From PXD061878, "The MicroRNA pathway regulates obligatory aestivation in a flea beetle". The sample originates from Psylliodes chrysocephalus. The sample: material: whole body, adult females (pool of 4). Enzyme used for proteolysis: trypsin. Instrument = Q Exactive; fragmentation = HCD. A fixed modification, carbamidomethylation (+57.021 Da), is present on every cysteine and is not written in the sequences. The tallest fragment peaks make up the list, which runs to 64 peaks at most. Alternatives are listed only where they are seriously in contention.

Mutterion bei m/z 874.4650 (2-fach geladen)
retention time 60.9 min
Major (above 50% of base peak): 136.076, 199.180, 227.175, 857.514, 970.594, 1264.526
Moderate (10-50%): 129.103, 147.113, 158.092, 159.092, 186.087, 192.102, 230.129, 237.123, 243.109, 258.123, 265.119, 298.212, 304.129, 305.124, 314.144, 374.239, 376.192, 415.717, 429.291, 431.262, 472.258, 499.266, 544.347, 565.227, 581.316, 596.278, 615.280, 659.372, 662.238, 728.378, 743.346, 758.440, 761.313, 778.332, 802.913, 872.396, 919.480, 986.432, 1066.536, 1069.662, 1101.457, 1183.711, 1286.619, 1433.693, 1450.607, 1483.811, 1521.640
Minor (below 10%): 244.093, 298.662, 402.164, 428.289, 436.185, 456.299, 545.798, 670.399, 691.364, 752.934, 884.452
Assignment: YTGNENVIVVDLGNLK
Probability: 99%
Also possible: none close
Modifications: none
Molecular formula: C77H126N20O26
Species: Psylliodes chrysocephalus
What each peak is:
y1-H2O 129.103
immonium Y 136.076
y1 147.113
a2 237.123
internal-NE 244.093
b2 265.119
b3-H2O 304.129
y3 374.239
internal-TGNE 402.164
y4 431.262
b4 436.185
y5 544.347
b5 565.227
y6 659.372
b6-NH3 662.238
y7 758.440
b7-NH3 761.313
b7 778.332
y8 857.514
y9 970.594
y10 1069.662
y11 1183.711
y14 1483.811
Further peaks fit a co-eluting peptide: LIAWYDNEFGYSNR, 2+, precursor 874.41. Ions: b2 227.175, b3 298.212, y3 376.192, y5 596.278, y6 743.346, y8 986.432, y9 1101.457, y10 1264.526, y11 1450.607, y12 1521.640